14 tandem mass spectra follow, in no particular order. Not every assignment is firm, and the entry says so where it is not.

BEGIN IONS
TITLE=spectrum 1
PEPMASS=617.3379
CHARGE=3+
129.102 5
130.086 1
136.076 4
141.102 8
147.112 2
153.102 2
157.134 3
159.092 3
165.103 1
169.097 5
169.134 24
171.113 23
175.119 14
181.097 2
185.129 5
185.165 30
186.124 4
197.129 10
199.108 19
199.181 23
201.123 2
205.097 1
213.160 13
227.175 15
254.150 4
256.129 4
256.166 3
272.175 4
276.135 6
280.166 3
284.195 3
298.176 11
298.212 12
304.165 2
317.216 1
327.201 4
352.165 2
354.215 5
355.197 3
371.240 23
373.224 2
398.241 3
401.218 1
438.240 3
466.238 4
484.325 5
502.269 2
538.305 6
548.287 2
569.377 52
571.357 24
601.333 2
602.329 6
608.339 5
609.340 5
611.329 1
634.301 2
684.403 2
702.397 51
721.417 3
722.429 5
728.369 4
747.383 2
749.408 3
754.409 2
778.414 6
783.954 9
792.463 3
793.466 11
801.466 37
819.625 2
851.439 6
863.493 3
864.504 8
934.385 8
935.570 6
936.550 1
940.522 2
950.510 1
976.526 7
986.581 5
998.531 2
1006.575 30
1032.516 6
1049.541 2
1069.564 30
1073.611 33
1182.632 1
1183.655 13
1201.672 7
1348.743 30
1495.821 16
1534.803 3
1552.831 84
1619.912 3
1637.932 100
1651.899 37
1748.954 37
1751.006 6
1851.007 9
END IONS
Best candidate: TPVGFFQSK[+43.0058]VMSLPIR [0.55] or none of these [0.45]
Fragment assignments:
171.113 → a2
175.119 → y1
181.097 → b2-H2O
199.108 → b2
254.150 → int PVG
280.166 → b3-H2O
298.176 → b3
304.165 → int VGF
327.201 → a4
352.165 → int GFF
355.197 → b4
401.218 → int PVGF
502.269 → b5
548.287 → int PVGFF
611.329 → precursor-H2O^3
986.581 → y8
1073.611 → y9
1183.655 → y10-H2O
1201.672 → y10
1348.743 → y11
1495.821 → y12
1552.831 → y13
1651.899 → y14
1748.954 → y15

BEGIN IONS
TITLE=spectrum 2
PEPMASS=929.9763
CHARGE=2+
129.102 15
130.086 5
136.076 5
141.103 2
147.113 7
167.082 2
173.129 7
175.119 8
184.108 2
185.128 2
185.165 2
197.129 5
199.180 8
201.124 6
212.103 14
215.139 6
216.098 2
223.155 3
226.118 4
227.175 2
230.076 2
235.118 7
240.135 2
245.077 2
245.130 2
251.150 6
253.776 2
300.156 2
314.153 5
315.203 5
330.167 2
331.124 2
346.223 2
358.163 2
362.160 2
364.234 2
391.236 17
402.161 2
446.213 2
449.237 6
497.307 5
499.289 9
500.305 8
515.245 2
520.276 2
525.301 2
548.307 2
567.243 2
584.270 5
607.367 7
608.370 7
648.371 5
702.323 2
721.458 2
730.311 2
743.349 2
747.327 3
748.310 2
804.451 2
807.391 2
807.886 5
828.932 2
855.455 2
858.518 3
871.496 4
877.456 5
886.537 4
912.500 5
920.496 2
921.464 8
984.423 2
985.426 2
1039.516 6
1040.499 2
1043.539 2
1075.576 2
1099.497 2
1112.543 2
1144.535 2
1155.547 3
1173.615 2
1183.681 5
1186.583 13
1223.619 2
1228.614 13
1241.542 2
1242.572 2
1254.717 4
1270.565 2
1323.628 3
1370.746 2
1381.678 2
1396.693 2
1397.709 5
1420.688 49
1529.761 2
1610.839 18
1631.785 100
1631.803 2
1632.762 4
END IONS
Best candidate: LIPNPHFFEDKEPFK with an M+1 precursor [0.70] or LIPN[+0.9840]PHFFEDKEPFK [0.20]
A deamidated peptide is hard to tell from a heavier isotope of the unmodified one.
Taxon: Nematostella vectensis
Fragment assignments (top candidate):
129.102 → y1-H2O
130.086 → y1-NH3
147.113 → y1
184.108 → int PN-CO
199.180 → a2
212.103 → int PN
227.175 → b2
235.118 → int PH
245.077 → int ED
245.130 → int PF
391.236 → y3
446.213 → int PNPH
520.276 → y4
648.371 → y5
807.391 → y13-H2O^2
807.886 → y13-NH3^2
1039.516 → y8
1186.583 → y9
1323.628 → y10
1420.688 → y11
1631.785 → y13

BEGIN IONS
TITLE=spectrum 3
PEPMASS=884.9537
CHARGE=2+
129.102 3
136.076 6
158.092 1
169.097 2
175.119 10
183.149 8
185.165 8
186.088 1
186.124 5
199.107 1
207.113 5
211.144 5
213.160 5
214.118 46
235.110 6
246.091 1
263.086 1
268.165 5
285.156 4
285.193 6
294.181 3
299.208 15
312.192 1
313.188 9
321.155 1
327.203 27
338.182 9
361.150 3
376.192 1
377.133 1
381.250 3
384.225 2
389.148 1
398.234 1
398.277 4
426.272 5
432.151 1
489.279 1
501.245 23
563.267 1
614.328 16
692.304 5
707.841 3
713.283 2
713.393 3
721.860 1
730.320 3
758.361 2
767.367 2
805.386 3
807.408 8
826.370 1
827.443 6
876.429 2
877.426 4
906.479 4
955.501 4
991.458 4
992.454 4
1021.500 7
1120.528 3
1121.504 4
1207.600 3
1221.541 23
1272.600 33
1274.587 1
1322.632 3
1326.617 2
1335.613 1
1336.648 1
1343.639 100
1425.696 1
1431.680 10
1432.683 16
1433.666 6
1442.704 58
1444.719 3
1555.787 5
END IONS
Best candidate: GGVIVAN[-17.0265]GYQNVIYYR [0.70] or none of these [0.30]
Fragment assignments:
136.076 → imm Y
158.092 → y1-NH3
175.119 → y1
185.165 → int VI-CO
186.124 → a3
213.160 → int VI
214.118 → b3
299.208 → a4
321.155 → y2-NH3
327.203 → b4
338.182 → y2
389.148 → int AN[-17.0265]GY
398.277 → a5
426.272 → b5
501.245 → y3
614.328 → y4
713.393 → y5
721.860 → y12^2
827.443 → y6
955.501 → y7
1272.600 → y10
1326.617 → y11-NH3
1343.639 → y11
1442.704 → y12
1555.787 → y13

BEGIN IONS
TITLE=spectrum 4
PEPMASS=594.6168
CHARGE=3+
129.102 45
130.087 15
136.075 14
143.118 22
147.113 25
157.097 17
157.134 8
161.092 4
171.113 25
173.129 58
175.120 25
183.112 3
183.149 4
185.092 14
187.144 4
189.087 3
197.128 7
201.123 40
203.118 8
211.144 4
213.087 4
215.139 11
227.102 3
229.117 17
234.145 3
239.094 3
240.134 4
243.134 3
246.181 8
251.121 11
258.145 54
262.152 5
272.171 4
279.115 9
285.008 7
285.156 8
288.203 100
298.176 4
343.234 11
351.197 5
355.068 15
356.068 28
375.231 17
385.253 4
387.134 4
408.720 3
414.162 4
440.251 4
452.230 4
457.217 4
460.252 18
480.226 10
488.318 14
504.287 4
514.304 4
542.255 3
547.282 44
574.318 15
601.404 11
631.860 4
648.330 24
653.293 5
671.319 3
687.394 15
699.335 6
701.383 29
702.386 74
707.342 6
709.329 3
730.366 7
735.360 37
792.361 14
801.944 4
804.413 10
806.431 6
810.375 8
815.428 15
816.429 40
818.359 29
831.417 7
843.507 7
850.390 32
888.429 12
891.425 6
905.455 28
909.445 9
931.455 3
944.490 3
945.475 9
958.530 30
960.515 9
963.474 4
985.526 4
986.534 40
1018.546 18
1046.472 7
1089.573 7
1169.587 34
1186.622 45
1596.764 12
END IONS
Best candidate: SPNDKFEIDSTSGDIR with an M+1 precursor [0.99]
Theoretical neutral mass: 1779.8275 Da; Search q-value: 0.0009
Fragment assignments:
157.097 → a2
175.120 → y1
185.092 → b2
288.203 → y2
414.162 → b4
457.217 → b8-H2O^2
460.252 → y4
542.255 → b5
547.282 → y5
648.330 → y6
671.319 → b6-H2O
735.360 → y7
818.359 → b7
850.390 → y8
931.455 → b8
945.475 → y9-H2O
963.474 → y9
1046.472 → b9
1596.764 → y14

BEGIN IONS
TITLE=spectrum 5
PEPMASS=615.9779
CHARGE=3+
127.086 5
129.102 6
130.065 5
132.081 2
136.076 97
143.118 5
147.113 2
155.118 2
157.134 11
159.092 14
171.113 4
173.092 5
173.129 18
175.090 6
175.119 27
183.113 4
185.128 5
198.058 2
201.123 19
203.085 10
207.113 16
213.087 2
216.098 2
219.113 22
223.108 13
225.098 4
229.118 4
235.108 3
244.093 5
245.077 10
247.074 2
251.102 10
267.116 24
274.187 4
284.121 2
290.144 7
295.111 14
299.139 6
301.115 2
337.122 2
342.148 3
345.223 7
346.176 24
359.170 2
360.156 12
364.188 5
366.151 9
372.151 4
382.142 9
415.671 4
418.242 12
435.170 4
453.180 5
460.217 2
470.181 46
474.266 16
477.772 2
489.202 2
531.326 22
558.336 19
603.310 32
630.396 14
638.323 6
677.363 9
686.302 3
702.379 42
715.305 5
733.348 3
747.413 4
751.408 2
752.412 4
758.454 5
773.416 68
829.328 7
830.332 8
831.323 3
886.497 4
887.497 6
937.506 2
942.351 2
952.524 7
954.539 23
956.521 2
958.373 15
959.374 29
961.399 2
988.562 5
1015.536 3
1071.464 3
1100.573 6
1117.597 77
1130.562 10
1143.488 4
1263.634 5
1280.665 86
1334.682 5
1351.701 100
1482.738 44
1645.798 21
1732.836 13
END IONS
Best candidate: LSYMAYYNN[-17.0265]LVLKDR [0.35] or LSYMAYYN[-17.0265]NLVLKDR [0.35] or none of these [0.30]
The fragments leave the site open.
Fragment assignments (top candidate):
136.076 → imm Y
173.129 → a2
175.090 → int MA-CO
175.119 → y1
183.113 → b2-H2O
201.123 → b2
203.085 → int MA
207.113 → int AY-CO
223.108 → int SY-CO
235.108 → int AY
251.102 → int SY
267.116 → int YM-CO
290.144 → y2
295.111 → int YM
346.176 → b3-H2O
364.188 → b3
366.151 → int YMA
382.142 → int SYM
418.242 → y3
453.180 → int SYMA
477.772 → y8^2
531.326 → y4
630.396 → y5
937.506 → y8-NH3
954.539 → y8
1100.573 → y9-NH3
1117.597 → y9
1263.634 → y10-NH3
1280.665 → y10
1334.682 → y11-NH3
1351.701 → y11
1482.738 → y12
1645.798 → y13
1732.836 → y14

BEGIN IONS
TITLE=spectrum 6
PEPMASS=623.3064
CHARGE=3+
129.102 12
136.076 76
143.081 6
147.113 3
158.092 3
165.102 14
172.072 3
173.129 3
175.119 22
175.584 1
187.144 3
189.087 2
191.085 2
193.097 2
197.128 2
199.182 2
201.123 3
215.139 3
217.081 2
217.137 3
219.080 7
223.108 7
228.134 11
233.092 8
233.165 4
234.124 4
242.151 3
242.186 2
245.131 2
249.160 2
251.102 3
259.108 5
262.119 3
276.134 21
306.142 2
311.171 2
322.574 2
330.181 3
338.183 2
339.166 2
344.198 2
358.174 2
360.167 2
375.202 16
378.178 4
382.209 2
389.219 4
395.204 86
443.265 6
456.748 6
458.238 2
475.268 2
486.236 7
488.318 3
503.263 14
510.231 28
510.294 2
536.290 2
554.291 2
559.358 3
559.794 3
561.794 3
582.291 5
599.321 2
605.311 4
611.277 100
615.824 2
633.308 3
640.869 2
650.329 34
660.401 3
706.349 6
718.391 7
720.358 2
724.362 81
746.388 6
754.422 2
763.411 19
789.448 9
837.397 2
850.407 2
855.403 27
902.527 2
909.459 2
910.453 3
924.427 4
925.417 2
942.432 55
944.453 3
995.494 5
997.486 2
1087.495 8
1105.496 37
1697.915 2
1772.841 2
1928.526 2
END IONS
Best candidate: FQLNFIYSMLTDGYR [0.99]
Theoretical neutral mass: 1866.8975 Da; Mass error: -0.0 ppm; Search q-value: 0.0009; Taxon: Nematostella vectensis
Fragment assignments:
136.076 → imm Y
158.092 → y1-NH3
175.119 → y1
187.144 → int LT-CO
189.087 → int TD-CO
191.085 → int SM-CO
197.128 → int LT-H2O
215.139 → int LT
217.081 → int TD
217.137 → int ML-CO
219.080 → int SM
223.108 → int YS-CO
228.134 → int LN
233.092 → int YS-H2O
234.124 → int NF-CO
242.151 → int QL
245.131 → int ML
251.102 → int YS
259.108 → b2-NH3
262.119 → int NF
276.134 → b2
306.142 → y5^2
338.183 → y2
375.202 → int LNF
378.178 → y3-NH3
389.219 → b3
395.204 → y3
475.268 → a4
486.236 → b4-NH3
503.263 → b4
510.231 → y4
611.277 → y5
633.308 → b5-NH3
650.329 → b5
706.349 → y6-H2O
724.362 → y6
746.388 → b6-NH3
763.411 → b6
837.397 → y7-H2O
855.403 → y7
924.427 → y8-H2O
942.432 → y8
995.494 → b8-H2O
1087.495 → y9-H2O
1105.496 → y9

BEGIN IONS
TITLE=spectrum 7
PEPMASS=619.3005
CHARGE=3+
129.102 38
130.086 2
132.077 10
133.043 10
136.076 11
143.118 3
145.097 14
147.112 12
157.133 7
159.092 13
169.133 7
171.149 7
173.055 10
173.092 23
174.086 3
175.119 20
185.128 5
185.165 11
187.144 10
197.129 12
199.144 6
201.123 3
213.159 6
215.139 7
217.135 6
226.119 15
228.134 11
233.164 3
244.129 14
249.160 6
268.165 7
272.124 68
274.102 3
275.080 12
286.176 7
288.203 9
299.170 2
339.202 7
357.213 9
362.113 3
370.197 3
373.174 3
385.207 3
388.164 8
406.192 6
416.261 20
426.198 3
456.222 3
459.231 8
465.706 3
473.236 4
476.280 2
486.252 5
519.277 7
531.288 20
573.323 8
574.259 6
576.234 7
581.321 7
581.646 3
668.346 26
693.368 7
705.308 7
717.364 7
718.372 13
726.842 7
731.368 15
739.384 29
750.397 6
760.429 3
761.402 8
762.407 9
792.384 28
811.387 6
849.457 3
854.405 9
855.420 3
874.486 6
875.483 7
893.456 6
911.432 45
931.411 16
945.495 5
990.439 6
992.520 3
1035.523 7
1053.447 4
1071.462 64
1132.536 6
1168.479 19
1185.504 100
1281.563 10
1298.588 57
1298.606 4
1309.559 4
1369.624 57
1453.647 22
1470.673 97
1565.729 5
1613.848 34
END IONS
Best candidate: GDVITALNC[+57.0215]GDAHDQLR with an M+1 precursor [0.99]
Theoretical neutral mass: 1853.8690 Da; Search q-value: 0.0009; Taxon: Nematostella vectensis
Fragment assignments:
133.043 → imm C(cam)
145.097 → int TA-CO
157.133 → int AL-CO
173.055 → b2
173.092 → int TA
175.119 → y1
185.128 → int AL
185.165 → int VI-CO
187.144 → int IT-CO
197.129 → int IT-H2O
213.159 → int VI
215.139 → int IT
228.134 → int LN
244.129 → a3
268.165 → int ITA-H2O
272.124 → b3
275.080 → int NC[+57.0215]
286.176 → int ITA
288.203 → y2
299.170 → int ALN
357.213 → a4
370.197 → y6^2
385.207 → b4
388.164 → int LNC[+57.0215]
416.261 → y3
456.222 → y8^2
486.252 → b5
531.288 → y4
668.346 → y5
726.842 → y13-H2O^2
739.384 → y6
792.384 → y14^2
854.405 → y7
911.432 → y8
1053.447 → y9-H2O
1071.462 → y9
1168.479 → y10-NH3
1185.504 → y10
1281.563 → y11-NH3
1298.588 → y11
1369.624 → y12
1453.647 → y13-NH3
1470.673 → y13

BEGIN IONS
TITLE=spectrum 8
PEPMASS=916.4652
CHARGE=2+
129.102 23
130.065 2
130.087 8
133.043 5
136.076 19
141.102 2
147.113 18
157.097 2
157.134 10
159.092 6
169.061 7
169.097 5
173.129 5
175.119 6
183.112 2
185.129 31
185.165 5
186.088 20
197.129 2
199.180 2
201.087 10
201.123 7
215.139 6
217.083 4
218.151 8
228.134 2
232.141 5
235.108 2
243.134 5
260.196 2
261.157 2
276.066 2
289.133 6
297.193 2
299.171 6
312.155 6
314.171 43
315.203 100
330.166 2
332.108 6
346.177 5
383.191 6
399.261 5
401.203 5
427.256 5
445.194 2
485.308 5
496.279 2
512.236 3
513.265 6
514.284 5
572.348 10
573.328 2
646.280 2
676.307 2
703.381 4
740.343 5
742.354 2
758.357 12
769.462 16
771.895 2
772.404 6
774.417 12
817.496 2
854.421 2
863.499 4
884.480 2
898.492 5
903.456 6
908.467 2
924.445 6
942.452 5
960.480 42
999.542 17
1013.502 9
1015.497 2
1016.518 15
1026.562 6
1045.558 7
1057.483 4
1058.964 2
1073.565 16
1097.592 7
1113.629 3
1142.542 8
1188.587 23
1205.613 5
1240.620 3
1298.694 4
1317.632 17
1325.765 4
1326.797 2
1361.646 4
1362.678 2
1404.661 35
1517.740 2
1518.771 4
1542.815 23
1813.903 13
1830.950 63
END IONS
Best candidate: LAELSEDLGEAMSGIPAK with an M+1 precursor [0.99]
Theoretical neutral mass: 1829.9081 Da; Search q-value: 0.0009; Taxon: Nematostella vectensis
Fragment assignments:
129.102 → y1-H2O
130.087 → y1-NH3
141.102 → int PA-CO
147.113 → y1
157.134 → a2
169.097 → int PA
185.129 → b2
201.087 → int AE
201.123 → y2-NH3
215.139 → int EL-CO
217.083 → int SE
218.151 → y2
243.134 → int EL
297.193 → y3-H2O
312.155 → int ELS-H2O
314.171 → b3
315.203 → y3
330.166 → int ELS
332.108 → int SED
399.261 → a4
401.203 → int AELS
427.256 → b4
445.194 → int LSED
485.308 → y5
496.279 → b5-H2O
514.284 → b5
572.348 → y6
703.381 → y7
740.343 → b7-H2O
758.357 → b7
774.417 → y8
903.456 → y9
960.480 → y10
1073.565 → y11
1188.587 → y12
1317.632 → y13
1404.661 → y14
1517.740 → y15

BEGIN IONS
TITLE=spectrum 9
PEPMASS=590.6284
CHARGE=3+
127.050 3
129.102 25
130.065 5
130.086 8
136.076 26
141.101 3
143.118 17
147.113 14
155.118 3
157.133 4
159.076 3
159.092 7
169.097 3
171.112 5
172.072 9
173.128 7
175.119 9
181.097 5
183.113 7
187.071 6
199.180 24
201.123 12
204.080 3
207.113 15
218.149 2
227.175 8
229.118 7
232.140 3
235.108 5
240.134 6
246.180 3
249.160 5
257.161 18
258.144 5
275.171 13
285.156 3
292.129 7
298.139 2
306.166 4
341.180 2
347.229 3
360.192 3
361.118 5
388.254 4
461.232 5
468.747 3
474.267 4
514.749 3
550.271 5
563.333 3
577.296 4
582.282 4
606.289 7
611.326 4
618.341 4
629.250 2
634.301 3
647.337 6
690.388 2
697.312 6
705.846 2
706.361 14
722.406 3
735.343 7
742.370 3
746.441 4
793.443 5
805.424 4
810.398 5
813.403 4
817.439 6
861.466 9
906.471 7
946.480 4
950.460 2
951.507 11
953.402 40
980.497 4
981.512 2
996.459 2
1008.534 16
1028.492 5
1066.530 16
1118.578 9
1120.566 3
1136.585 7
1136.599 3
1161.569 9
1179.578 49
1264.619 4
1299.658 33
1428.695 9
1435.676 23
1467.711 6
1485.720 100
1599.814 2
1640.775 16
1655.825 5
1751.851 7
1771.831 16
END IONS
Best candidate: GGGLGEYQFDKETLGAK [0.99]
Theoretical neutral mass: 1768.8632 Da; Mass error: +0.1 ppm; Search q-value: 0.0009; Taxon: Nematostella vectensis
Fragment assignments:
129.102 → y1-H2O
130.086 → y1-NH3
136.076 → imm Y
147.113 → y1
172.072 → b3
201.123 → y2-NH3
218.149 → y2
257.161 → y3-H2O
258.144 → y3-NH3
275.171 → y3
285.156 → b4
388.254 → y4
618.341 → y6
705.846 → y12-H2O^2
746.441 → y7
861.466 → y8
1008.534 → y9
1118.578 → y10-H2O
1136.599 → y10
1299.658 → y11
1428.695 → y12
1467.711 → y13-H2O
1485.720 → y13
1655.825 → y15

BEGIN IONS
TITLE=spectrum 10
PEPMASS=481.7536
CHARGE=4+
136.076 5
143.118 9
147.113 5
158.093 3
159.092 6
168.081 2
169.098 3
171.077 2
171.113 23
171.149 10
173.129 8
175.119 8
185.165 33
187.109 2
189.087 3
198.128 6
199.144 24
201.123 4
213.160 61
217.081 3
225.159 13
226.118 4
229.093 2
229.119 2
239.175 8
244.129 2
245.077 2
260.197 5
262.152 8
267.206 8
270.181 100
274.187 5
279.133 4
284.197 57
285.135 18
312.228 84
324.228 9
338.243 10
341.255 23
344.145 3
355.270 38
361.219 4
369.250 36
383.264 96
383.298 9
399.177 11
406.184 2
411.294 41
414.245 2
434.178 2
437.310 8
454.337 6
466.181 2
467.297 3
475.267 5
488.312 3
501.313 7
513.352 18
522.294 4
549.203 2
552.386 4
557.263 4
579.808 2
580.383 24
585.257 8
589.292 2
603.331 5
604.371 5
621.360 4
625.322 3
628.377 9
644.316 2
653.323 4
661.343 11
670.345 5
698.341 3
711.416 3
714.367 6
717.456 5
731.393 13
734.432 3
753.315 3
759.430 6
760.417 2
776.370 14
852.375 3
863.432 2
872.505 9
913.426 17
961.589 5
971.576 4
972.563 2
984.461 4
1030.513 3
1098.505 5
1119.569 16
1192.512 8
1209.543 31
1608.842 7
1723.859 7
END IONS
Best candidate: VTDGTDNHLVLMDLRPK [0.75] or none of these [0.25]
Fragment assignments:
147.113 → y1
173.129 → a2
201.123 → b2
513.352 → y4
628.377 → y5
759.430 → y6
872.505 → y7
971.576 → y8
1608.842 → y14
1723.859 → y15

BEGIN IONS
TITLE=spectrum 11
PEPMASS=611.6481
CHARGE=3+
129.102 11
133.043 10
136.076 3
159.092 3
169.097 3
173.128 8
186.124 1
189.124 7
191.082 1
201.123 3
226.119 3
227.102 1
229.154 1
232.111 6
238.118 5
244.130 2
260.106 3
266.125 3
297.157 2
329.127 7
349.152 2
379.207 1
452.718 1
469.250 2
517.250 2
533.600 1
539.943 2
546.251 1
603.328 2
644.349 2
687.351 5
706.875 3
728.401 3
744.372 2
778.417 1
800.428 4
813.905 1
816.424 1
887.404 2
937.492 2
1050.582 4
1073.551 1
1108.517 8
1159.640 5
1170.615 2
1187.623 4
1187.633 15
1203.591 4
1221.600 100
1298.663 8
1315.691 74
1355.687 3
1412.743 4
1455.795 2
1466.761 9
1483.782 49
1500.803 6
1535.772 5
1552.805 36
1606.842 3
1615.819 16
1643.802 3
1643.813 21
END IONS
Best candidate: KDIAC[+57.0215]VIHIHQPAC[+57.0215]VA with an M+1 precursor [0.99]
Theoretical neutral mass: 1830.9233 Da; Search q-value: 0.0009
Fragment assignments:
133.043 → imm C(cam)
169.097 → int PA
189.124 → y2
226.119 → b2-H2O
227.102 → b2-NH3
232.111 → int C[+57.0215]V-CO
244.130 → b2
260.106 → int C[+57.0215]V
266.125 → int HQ
297.157 → int QPA
329.127 → int PAC[+57.0215]
349.152 → y3
379.207 → int IHQ
469.250 → b8^2
517.250 → y5
687.351 → b6
706.875 → b12^2
800.428 → b7
813.905 → b14-NH3^2
937.492 → b8
1050.582 → b9
1159.640 → a10
1170.615 → b10-NH3
1187.633 → b10
1298.663 → b11-NH3
1315.691 → b11
1412.743 → b12
1455.795 → a13
1466.761 → b13-NH3
1483.782 → b13
1615.819 → a14
1643.813 → b14

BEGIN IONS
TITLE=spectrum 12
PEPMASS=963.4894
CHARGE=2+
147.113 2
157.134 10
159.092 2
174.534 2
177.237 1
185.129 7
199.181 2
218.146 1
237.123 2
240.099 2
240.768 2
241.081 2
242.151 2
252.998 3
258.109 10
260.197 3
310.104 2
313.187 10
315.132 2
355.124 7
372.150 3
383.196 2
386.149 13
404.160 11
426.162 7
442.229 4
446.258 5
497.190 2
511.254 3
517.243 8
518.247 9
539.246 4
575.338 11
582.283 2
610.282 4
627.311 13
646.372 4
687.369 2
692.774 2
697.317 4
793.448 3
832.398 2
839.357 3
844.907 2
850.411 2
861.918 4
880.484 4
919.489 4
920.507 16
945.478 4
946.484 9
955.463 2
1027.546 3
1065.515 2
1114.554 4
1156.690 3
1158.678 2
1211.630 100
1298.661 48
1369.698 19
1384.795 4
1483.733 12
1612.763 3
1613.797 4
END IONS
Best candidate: ALQENASPSFSFASDLIK with an M+1 precursor [0.99]
Theoretical neutral mass: 1923.9578 Da; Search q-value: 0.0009; Taxon: Nematostella vectensis
Fragment assignments:
147.113 → y1
157.134 → a2
185.129 → b2
240.099 → int QE-H2O
242.151 → int LQ
258.109 → int QE
260.197 → y2
313.187 → b3
315.132 → int ENA
372.150 → int QEN
442.229 → b4
539.246 → b5-NH3
575.338 → y5
610.282 → b6-NH3
627.311 → b6
646.372 → y6
697.317 → b7-NH3
793.448 → y7
861.918 → y16-H2O^2
880.484 → y8
1027.546 → y9
1211.630 → y11
1298.661 → y12
1369.698 → y13
1483.733 → y14
1612.763 → y15

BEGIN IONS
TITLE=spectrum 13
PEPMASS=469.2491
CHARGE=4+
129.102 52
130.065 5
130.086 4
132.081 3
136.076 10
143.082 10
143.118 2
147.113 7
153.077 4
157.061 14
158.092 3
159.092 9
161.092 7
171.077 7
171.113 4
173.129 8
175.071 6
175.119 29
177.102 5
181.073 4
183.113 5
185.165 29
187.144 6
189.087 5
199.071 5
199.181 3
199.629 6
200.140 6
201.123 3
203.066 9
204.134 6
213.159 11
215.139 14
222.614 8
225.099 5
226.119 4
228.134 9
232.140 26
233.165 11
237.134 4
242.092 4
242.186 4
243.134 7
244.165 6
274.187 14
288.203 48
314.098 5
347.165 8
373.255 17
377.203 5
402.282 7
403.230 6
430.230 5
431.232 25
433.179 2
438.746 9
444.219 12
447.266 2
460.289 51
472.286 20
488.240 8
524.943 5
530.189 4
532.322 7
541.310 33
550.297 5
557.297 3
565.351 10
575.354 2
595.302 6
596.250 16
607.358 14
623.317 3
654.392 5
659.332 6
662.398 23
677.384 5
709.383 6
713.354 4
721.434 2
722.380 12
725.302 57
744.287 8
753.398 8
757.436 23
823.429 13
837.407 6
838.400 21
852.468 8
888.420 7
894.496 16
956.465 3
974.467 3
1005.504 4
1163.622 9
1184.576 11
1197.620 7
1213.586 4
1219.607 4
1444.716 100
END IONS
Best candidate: STIKPQVDRYELPN[+0.9840]GR [0.99]
Theoretical neutral mass: 1872.9694 Da; Mass error: -1.1 ppm; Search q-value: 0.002; Taxon: Nematostella vectensis
Fragment assignments:
136.076 → imm Y
158.092 → y1-NH3
161.092 → a2
171.077 → b2-H2O
175.119 → y1
189.087 → b2
222.614 → y4^2
232.140 → y2
347.165 → y3
444.219 → y4
524.943 → y13^3
557.297 → y5
1005.504 → y8
1219.607 → y10
1444.716 → y12

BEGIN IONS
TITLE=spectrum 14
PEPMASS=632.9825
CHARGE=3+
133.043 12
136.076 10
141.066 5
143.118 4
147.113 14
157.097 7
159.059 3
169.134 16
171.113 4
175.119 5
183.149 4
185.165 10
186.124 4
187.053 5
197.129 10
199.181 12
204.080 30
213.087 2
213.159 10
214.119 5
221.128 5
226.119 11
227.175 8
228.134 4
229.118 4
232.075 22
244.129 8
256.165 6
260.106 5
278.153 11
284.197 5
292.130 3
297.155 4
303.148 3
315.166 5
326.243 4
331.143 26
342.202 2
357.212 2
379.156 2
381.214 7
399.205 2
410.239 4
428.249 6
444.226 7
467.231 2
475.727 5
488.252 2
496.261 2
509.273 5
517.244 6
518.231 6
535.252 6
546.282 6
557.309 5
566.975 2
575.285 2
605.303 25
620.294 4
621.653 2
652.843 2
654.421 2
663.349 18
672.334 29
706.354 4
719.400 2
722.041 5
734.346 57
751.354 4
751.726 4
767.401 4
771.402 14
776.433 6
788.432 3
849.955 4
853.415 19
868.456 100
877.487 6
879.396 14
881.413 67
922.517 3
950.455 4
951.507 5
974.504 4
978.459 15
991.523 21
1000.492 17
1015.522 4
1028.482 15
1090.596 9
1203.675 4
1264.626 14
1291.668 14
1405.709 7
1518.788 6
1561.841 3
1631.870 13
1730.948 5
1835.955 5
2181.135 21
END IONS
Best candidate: RVSFDEFFPVYQSFK with an M+1 precursor [0.99]
Theoretical neutral mass: 1894.9254 Da; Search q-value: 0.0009; Taxon: Nematostella vectensis
Fragment assignments:
136.076 → imm Y
147.113 → y1
381.214 → y3
488.252 → int PVYQ
509.273 → y4
575.285 → int PVYQS
605.303 → b5
672.334 → y5
706.354 → a6
734.346 → b6
771.402 → y6
853.415 → a7
868.456 → y7
881.413 → b7
1000.492 → a8
1015.522 → y8
1028.482 → b8

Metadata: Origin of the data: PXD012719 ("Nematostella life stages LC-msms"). The sample material stems from Nematostella vectensis. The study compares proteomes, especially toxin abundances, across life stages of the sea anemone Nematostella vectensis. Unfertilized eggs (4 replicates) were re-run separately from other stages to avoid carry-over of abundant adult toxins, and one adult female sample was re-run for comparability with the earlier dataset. Proteolysis was carried out with trypsin. Measured on Q Exactive. Charge deconvolution was applied to those fragments whose charge was readable.